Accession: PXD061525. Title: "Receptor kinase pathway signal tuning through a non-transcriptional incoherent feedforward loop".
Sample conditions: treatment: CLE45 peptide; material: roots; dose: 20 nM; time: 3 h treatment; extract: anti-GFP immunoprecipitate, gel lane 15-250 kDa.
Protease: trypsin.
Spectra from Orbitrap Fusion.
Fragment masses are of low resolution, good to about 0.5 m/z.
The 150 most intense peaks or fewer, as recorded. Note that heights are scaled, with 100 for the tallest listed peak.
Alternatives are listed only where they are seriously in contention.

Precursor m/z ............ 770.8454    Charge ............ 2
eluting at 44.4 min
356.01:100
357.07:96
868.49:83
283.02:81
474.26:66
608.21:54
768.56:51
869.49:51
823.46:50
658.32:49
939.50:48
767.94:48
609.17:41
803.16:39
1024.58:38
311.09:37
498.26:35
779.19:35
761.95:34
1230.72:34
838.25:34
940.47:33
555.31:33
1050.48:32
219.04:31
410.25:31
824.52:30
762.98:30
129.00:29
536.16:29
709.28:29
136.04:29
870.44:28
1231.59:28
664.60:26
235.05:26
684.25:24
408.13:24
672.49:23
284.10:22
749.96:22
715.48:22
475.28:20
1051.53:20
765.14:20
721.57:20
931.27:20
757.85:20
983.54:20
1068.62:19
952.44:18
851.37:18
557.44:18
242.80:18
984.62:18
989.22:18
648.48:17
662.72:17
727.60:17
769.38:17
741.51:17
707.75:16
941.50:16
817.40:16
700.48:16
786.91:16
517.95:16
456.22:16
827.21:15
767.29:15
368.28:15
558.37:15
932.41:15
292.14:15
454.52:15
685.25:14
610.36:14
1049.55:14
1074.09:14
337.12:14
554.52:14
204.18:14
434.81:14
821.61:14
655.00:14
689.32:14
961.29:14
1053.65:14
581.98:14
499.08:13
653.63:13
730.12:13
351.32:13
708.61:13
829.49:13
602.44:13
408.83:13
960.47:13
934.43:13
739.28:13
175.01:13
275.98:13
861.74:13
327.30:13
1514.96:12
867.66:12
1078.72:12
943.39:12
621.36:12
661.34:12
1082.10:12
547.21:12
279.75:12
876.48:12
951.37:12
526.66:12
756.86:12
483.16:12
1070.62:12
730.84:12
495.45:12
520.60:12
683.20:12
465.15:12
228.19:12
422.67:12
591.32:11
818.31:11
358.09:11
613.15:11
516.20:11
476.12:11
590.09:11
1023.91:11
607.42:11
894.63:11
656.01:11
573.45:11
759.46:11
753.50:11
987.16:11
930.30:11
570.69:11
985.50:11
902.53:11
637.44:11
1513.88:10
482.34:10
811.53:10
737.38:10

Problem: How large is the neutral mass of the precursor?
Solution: Using (m/z − 1.00728) × 2, the mass is 1539.676 Da.

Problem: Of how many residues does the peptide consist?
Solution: Peptide length = 13 residues.

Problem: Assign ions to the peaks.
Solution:
y2 +GK	204.18
y3 +F	351.32
y4 +G	408.13
y5 +F	555.31
y8 +PSE	868.49
y9 +A	939.50
y11 +YQ	1230.72
b2 +M[+15.9949]Y	311.09
b3 +Y	474.26
y10-H2O	1049.55
b3-H2O	456.22
a2	283.02
prec-H2O 2+	761.95
imm. Y	136.04
b3 iso1	475.28
y8 iso1	869.49
y9 iso1	940.47
y11 iso1	1231.59

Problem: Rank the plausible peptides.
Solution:
1) M[+15.9949]YYQAPSEFGFGK | very high, 99%

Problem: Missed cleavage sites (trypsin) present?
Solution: None were missed.

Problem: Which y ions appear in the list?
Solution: y2, y3, y4, y5, y8, y9 and y11.